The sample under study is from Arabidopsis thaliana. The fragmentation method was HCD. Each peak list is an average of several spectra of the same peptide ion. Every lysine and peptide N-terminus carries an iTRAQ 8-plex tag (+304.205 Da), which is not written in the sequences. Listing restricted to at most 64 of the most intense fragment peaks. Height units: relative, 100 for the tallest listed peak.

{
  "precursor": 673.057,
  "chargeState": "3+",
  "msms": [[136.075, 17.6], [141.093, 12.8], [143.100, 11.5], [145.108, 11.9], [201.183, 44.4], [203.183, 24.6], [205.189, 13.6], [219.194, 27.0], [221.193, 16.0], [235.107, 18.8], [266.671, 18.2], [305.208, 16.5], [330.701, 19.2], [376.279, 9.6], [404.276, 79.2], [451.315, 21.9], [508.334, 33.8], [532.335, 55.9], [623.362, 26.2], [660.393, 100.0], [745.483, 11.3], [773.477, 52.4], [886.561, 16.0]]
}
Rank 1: VQQLLVDFFN[Deamidated]GK
Estimated confidence: almost certain
Next best: none close
Bond coverage: 8 of 11
Species: Arabidopsis thaliana
Order not fixed by the main ion series: V6-F9
Fragment ions: 451.315 = y1 | 508.334 = y2 | 623.362 = y3 | 404.276 = b1 | 532.335 = b2 | 660.393 = b3 | 773.477 = b4 | 886.561 = b5 | 376.279 = a1 | 745.483 = a4 | 305.208 = intact tag